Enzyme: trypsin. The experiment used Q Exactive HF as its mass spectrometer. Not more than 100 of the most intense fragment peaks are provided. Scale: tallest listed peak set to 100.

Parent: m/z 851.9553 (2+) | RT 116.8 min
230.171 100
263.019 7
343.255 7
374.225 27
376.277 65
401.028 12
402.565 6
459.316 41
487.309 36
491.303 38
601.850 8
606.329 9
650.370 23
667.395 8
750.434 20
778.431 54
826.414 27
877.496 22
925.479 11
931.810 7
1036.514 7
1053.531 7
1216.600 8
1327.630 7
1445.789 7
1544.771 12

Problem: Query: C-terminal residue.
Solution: Lysine, symbol K.

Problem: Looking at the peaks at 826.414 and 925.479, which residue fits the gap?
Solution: A difference of 99.065 is observed; it matches valine (V), residue mass 99.068.

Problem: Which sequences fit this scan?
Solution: [TMT6plex]-SGIYQVGYDDK[TMT6plex] [firm, 99%]

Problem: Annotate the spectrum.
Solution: 230.17 = intact tag | 376.28 = y1+ | 778.43 = b5+ | 459.32 = a3+ | 491.30 = y2+ | 487.31 = b3+ | 826.41 = y5+ | 374.23 = b2+ | 650.37 = b4+ | 877.50 = b6+ | 750.43 = a5+ | 925.48 = y6+ | 606.33 = y3+ | 1216.60 = y8+ | 1327.63 = b10+ | 1053.53 = y7+ | 1036.51 = y7-NH3+

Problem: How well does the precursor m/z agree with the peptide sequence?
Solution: The mass error is -1.1 ppm, as the calculated m/z is 851.9562.